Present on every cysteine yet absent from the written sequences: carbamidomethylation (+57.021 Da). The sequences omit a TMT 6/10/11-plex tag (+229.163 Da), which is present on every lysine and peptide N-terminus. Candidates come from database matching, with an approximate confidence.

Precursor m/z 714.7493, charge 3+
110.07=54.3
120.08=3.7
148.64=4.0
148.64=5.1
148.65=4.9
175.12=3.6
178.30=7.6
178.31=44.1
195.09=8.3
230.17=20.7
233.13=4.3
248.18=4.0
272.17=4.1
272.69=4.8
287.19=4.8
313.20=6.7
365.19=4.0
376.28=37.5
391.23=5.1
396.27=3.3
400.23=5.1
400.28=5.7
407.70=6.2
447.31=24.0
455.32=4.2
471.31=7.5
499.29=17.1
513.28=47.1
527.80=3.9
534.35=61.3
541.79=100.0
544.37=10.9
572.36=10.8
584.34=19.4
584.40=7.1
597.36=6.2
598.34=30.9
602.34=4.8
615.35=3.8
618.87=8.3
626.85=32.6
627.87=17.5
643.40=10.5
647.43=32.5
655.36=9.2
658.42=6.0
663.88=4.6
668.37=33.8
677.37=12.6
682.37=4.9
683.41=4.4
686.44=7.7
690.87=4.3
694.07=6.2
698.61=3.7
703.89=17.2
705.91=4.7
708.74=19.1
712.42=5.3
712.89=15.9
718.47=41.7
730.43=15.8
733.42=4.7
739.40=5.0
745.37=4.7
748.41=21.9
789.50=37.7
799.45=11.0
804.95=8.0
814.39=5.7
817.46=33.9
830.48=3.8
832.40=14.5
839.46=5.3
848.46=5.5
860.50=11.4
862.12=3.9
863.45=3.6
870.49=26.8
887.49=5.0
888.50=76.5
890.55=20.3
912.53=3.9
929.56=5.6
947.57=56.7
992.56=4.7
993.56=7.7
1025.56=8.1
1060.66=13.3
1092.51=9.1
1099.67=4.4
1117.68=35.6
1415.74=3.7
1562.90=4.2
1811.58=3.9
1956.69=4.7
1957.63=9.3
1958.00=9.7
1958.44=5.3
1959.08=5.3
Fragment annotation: 376.28 is y1 +K, 447.31 is y2 +A, 534.35 is y3 +S, 647.43 is y4 +L, 718.47 is y5 +A, 789.50 is y6 +A, 890.55 is y7 +T, 947.57 is y8 +G, 1060.66 is y9 +L, 1117.68 is y10 +G, 627.87 is y11^2 +H, 287.19 is b1 +G, 400.28 is b2 +I, 471.31 is b3 +A, 572.36 is b4 +T, 643.40 is b5 +A, 730.43 is b6 +S, 817.46 is b7 +S, 888.50 is b8 +A, 1025.56 is b9 +H, 513.28 is b9^2, 541.79 is b10^2 +G, 598.34 is b11^2 +L, 626.85 is b12^2 +G, 677.37 is b13^2 +T, 712.89 is b14^2 +A, 748.41 is b15^2 +A, 804.95 is b16^2 +L, 848.46 is b17^2 +S, 929.56 is y8-H2O, 1099.67 is y10-H2O, 618.87 is y11-H2O^2, 712.42 is b6-H2O, 799.45 is b7-H2O, 870.49 is b8-H2O, 668.37 is b13-H2O^2, 703.89 is b14-H2O^2, 739.40 is b15-H2O^2, 839.46 is b17-H2O^2, 544.37 is a4, 860.50 is a8, 708.74 is precursor-H2O^3, 195.09 is internal HG, 365.19 is internal HGLG, 110.07 is immonium H, 230.17 is whole tag
Assignment: GIATASSAHGLGTAALSAK
Estimated probability: 99%
PTMs: only the fixed ones
Formula: C87[13C]8H162N24[15N]2O29
Calculated mass: 2141.2210 Da
Precursor mass error: +2.4 ppm
Backbone bonds with an ion: 18 of 18
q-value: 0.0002
Precursor neutral mass: 2141.226 Da
Order not shown by the fragments: none

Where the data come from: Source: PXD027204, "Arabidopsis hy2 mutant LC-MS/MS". Species of origin: Arabidopsis thaliana. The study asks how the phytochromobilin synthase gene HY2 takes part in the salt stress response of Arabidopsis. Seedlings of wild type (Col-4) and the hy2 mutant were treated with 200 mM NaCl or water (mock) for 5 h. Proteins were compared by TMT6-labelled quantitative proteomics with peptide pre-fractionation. Sample conditions: strain: Col-4; material: seedlings; genotype: wild type; medium: half-strength Murashige and Skoog, 1% sucrose, agar; fraction: 5. Digestion enzyme: trypsin. Spectra from Orbitrap Fusion Lumos, fragmentation method HCD.